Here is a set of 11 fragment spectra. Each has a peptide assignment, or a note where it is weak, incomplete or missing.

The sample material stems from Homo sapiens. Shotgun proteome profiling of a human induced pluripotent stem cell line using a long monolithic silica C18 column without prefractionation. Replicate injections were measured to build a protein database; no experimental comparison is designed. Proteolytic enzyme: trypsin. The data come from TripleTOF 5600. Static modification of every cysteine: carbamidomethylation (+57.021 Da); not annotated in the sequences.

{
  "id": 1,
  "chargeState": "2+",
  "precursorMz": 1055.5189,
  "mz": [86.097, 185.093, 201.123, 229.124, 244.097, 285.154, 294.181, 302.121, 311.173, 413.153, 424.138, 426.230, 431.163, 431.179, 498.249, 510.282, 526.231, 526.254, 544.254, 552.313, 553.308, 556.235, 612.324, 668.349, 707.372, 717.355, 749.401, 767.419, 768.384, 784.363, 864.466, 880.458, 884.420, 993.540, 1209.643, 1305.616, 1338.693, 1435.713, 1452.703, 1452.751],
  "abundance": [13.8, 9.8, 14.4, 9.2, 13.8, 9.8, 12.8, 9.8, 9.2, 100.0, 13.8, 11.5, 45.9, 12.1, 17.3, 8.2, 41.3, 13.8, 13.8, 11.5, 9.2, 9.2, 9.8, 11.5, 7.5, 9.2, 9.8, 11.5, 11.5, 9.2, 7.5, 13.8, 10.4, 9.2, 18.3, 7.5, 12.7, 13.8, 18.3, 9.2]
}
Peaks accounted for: y2 (294.181); b5 (526.231); b7 (767.419); b8 (864.466); b7-H2O (749.401); imm. L/I (86.097)
What it could be:
#1 VSHSDLKPFTCGACGKAFK [tentative, 40%]
#2 YTFSGWRSTHEAVARWR [doubtful, 20%]
The evidence is split between these peptides.

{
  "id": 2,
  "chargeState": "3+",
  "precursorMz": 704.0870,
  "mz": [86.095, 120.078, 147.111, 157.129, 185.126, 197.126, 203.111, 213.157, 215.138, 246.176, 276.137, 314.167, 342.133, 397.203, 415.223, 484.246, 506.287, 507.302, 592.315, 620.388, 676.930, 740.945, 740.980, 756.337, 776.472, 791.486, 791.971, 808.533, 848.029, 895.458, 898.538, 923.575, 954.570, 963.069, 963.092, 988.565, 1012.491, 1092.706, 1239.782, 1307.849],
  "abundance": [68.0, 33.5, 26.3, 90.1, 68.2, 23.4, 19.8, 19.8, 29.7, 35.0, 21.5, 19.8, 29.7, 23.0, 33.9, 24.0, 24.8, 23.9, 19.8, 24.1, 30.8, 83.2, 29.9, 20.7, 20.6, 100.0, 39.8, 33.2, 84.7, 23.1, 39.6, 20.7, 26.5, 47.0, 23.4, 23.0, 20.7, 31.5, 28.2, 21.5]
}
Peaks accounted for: none made
What it could be: no peptide assigned

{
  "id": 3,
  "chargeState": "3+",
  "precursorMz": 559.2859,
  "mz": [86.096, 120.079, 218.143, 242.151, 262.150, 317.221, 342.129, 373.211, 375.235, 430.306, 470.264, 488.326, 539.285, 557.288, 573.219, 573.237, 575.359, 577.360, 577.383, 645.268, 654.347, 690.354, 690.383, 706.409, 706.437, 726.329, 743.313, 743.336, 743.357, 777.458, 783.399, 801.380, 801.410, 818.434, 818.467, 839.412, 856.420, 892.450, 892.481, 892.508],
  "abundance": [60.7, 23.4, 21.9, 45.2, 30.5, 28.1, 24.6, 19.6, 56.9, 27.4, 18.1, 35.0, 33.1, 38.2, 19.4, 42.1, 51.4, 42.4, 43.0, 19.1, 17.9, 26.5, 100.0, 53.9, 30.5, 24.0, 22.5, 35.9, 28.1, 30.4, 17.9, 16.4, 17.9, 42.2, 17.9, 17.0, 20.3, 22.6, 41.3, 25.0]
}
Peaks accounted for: none made
What it could be: unidentified

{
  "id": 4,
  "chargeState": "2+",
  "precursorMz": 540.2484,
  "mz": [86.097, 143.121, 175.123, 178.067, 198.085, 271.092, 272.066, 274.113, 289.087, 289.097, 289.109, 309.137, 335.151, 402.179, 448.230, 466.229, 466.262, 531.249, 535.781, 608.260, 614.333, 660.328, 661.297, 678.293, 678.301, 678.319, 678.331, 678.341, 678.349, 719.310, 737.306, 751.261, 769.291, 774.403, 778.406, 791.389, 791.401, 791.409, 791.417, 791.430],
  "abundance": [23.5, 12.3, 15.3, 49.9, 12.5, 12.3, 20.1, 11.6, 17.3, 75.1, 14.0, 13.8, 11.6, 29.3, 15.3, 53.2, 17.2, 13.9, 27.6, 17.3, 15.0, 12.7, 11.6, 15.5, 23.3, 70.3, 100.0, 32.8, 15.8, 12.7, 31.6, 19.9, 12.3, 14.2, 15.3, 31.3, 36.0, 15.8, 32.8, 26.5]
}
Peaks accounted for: y6 (678.319); y7 (791.401); b2 (289.097); b3 (402.179); y4-H2O (448.230); y6-NH3 (661.297); b2-NH3 (272.066); precursor-H2O++ (531.249); imm. L/I (86.097)
What it could be:
#1 CQLPDGSFR [tentative, 45%]

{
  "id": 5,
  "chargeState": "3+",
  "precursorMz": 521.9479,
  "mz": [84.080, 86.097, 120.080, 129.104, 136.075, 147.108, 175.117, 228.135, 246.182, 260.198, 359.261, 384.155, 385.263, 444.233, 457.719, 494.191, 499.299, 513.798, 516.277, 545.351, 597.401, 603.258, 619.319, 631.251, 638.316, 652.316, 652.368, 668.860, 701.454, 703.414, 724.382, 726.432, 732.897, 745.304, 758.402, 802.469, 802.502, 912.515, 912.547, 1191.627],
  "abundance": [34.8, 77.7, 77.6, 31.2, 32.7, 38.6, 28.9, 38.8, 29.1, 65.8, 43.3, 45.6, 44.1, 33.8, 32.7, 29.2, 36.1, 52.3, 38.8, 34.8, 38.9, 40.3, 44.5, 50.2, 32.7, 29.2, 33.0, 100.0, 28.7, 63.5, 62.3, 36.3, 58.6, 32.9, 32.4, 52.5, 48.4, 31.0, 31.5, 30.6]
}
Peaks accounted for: none made
What it could be: unassigned

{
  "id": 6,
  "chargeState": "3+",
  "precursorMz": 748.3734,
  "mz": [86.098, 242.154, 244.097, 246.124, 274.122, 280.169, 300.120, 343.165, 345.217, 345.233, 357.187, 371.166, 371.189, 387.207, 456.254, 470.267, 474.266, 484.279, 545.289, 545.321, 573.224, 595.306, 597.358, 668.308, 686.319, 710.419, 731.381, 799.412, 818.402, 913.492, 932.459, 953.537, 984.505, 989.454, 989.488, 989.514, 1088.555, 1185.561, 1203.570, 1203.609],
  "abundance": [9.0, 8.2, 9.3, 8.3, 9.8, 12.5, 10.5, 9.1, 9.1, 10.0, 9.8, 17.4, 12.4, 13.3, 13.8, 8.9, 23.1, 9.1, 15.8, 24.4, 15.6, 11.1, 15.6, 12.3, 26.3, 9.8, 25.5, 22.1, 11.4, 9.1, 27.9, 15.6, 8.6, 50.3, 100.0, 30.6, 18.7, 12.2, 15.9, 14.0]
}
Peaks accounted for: y9 (989.454); imm. L/I (86.098)
What it could be:
#1 LIPPQTYLQAEGEDGQNLEK [tentative, 60%]

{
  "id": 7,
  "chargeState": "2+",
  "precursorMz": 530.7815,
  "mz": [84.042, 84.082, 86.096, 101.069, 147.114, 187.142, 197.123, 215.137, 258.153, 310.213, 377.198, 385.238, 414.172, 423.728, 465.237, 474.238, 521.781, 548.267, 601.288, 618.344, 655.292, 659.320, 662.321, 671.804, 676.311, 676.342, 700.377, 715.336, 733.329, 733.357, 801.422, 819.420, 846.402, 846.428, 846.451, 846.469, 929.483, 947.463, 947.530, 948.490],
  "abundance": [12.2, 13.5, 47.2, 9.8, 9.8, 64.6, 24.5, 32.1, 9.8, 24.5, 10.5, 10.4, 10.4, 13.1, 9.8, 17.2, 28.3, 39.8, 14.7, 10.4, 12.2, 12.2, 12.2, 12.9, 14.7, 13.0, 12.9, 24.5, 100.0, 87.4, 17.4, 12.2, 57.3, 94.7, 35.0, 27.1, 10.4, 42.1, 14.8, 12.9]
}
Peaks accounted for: y1 (147.114); y3 (377.198); y5 (548.267); y6 (676.311); y7 (733.357); y8 (846.428); y9 (947.463); y9++ (474.238); b2 (215.137); b4 (385.238); y7-H2O (715.336); y9-H2O (929.483); y9-H2O++ (465.237); b2-H2O (197.123); b3-H2O (310.213); a2 (187.142); precursor-H2O++ (521.781); imm. E-H2O (84.042); imm. L/I (86.096); imm. Q (101.069)
What it could be:
#1 ITIGQGNTEK [fairly confident, 90%]
Mods: none | Species: Homo sapiens

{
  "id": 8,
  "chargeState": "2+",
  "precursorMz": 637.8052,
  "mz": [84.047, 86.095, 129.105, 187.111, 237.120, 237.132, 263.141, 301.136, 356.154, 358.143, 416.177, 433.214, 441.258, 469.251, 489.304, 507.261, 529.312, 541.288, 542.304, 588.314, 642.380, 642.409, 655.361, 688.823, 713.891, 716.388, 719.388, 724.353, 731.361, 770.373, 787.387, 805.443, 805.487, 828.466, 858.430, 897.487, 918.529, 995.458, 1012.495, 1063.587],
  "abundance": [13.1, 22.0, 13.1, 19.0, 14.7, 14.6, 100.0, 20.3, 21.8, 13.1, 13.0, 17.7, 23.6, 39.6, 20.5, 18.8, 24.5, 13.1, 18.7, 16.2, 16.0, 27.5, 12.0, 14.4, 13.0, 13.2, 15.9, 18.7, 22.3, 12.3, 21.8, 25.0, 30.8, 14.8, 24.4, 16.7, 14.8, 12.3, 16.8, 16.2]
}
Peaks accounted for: none made
What it could be: none found

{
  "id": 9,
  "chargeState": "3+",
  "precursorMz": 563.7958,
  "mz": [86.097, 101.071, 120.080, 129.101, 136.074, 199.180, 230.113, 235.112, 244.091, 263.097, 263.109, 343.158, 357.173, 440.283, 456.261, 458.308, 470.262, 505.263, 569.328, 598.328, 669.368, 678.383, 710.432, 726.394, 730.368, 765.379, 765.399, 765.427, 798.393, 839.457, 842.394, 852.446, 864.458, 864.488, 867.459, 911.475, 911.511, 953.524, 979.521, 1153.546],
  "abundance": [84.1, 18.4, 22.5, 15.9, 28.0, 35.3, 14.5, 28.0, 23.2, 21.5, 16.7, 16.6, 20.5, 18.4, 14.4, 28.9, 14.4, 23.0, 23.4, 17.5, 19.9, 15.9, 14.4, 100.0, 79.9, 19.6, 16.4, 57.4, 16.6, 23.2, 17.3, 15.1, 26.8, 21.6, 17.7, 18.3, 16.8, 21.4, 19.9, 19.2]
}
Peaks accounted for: none made
What it could be: no reliable match

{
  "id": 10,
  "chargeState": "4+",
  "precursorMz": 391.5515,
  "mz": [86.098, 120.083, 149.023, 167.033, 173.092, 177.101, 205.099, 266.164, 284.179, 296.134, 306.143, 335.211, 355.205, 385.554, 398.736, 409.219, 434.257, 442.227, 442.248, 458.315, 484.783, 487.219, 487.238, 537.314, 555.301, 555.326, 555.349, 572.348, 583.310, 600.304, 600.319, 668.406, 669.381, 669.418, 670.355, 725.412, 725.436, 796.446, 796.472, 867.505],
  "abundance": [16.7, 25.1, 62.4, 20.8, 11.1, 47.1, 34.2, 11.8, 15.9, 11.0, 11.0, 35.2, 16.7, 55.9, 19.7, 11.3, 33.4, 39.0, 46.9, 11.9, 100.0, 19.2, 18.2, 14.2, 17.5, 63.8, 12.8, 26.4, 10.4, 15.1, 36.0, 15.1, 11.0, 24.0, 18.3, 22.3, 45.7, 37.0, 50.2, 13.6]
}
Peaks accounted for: none made
What it could be: no reliable match

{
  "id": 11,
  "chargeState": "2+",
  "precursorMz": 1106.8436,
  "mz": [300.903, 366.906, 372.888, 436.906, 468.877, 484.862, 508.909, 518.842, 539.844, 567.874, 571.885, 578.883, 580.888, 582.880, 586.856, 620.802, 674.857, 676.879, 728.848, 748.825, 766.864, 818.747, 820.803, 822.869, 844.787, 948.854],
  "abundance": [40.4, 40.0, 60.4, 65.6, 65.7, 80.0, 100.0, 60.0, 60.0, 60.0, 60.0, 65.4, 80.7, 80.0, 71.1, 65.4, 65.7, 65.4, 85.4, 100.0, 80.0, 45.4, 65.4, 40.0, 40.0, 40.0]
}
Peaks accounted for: none made
What it could be: unassigned